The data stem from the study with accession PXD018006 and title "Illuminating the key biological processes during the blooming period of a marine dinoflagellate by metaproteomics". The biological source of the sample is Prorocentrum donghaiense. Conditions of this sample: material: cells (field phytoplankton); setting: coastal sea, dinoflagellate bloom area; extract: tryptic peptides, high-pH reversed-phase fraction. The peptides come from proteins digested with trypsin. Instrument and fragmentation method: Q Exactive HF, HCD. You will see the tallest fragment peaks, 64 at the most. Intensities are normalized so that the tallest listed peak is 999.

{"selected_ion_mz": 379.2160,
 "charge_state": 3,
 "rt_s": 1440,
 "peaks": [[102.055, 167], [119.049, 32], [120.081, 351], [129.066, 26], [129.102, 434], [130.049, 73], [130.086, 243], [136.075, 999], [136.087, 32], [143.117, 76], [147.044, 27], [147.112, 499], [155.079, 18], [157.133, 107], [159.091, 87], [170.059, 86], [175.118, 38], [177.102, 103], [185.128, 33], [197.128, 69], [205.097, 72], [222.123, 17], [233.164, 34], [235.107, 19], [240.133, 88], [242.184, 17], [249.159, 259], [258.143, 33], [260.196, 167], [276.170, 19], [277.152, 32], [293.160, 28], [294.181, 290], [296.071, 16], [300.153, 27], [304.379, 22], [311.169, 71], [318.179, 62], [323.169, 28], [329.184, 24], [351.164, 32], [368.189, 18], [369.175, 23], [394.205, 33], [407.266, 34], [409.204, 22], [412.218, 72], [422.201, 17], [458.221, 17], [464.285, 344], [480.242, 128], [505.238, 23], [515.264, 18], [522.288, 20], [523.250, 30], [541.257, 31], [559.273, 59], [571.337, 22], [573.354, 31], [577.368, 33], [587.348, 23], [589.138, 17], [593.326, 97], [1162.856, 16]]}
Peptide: EKATEIGFIK (prob. 0.99)
Modified residues: none | Elemental formula: C52H86N12O16 | Share of listed intensity explained: 46% | Backbone bonds with an ion: 7 of 9 | Protein match: Ubiquitin-like domain-containing protein (PCOR1329_LOCUS57875, A0ABN9VGQ4) | Protein positions: 159-168
Fragment assignments: [(147.11, "y_1"), (260.20, "y_2"), (407.27, "y_3"), (464.29, "y_4"), (577.37, "y_5"), (258.14, "b_2"), (329.18, "b_3"), (559.27, "b_5"), (129.10, "y_1-H2O"), (130.09, "y_1-NH3"), (242.18, "y_2-H2O"), (240.13, "b_2-H2O"), (311.17, "b_3-H2O"), (412.22, "b_4-H2O"), (541.26, "b_5-H2O"), (102.06, "a_1"), (300.15, "int. EIG"), (318.18, "int. IGF"), (120.08, "Imm-F")]